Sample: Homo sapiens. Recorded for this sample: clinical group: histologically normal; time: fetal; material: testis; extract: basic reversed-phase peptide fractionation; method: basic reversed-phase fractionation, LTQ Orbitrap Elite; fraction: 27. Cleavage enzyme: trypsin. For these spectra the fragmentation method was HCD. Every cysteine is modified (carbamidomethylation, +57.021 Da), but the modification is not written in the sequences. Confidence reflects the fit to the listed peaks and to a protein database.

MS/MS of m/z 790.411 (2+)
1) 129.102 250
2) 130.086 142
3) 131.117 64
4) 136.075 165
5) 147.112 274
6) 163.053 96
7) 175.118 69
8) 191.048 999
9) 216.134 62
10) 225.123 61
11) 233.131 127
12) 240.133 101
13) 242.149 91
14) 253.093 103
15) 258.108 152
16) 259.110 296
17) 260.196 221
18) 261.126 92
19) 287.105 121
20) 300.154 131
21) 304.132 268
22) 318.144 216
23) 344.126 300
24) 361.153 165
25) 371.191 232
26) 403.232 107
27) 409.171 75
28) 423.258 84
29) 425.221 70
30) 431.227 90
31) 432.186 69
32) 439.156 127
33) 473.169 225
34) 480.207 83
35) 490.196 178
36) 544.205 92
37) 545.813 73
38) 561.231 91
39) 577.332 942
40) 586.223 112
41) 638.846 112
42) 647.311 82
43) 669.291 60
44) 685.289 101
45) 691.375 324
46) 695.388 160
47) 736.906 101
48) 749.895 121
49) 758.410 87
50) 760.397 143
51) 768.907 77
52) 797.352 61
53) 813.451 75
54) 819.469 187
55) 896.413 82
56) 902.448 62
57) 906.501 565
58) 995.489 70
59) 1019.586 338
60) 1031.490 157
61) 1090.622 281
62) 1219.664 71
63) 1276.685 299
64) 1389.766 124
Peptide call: [Carbamyl]-M[Oxidation]LGEALSKNPGYIK
Match confidence: 0.99
Not ruled out: none in contention
Modifications: carbamylation on the N-terminus and oxidation on M1
Molecular formula: C69H114N18O22S
Monoisotopic mass: 1578.8076 Da
Explained intensity: 69%
Bond coverage: 12 of 13
Protein match: Prohibitin-2 (PHB2, Q99623)
Position in protein: 237-250
Neutral mass: 1578.807 Da
Order taken from the database: P10-G11
What each peak is: 129.102: y1-18; 130.086: y1-17; 136.075: Y immonium; 147.112: y1; 163.053: a1; 191.048: b1; 216.134: SK internal; 240.133: b2-64; 258.108: GEA internal; 260.196: y2; 300.154: LGE internal; 304.132: b2; 318.144: PGY internal; 361.153: b3; 371.191: LGEA internal; 423.258: y3; 431.227: PGYI internal; 432.186: NPGY internal; 490.196: b4; 545.813: y10^2+; 561.231: b5; 577.332: y5; 638.846: y12^2+; 691.375: y6; 695.388: y13^2+; 758.410: precursor-64^2+; 819.469: y7; 906.501: y8; 1019.586: y9; 1090.622: y10; 1219.664: y11; 1276.685: y12; 1389.766: y13